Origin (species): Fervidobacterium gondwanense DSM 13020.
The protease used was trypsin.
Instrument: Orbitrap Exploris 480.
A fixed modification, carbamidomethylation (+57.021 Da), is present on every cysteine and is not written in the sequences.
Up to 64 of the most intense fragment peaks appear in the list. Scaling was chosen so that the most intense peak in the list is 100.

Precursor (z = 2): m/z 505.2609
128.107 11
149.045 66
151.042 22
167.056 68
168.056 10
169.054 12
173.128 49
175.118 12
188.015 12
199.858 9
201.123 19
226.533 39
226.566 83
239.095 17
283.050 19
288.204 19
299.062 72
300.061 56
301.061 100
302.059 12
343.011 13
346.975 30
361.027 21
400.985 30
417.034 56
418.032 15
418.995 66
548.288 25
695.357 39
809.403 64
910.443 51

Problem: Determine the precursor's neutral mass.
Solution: The neutral mass is 1008.507 Da, from (m/z − 1.00728) × 2.

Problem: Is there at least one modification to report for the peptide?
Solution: No reportable modification.

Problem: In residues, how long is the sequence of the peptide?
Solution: 8 residues long.

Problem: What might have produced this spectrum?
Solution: VTNFMELR (0.99)

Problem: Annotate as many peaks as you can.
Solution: 809.403 [y6] | 910.443 [y7] | 173.128 [a2] | 695.357 [y5] | 548.288 [y4] | 201.123 [b2] | 288.204 [y2] | 175.118 [y1]

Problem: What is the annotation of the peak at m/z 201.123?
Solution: m/z 201.123 represents b2, namely the first 2 residues (VT), charge 1+.

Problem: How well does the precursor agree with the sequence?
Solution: The calculated m/z comes out at 505.2604, for an error of +1.0 ppm.

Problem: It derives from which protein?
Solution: Outer membrane protein beta-barrel domain-containing protein (SAMN02745226_00742, A0A1M7SCI7), residues 172 to 179.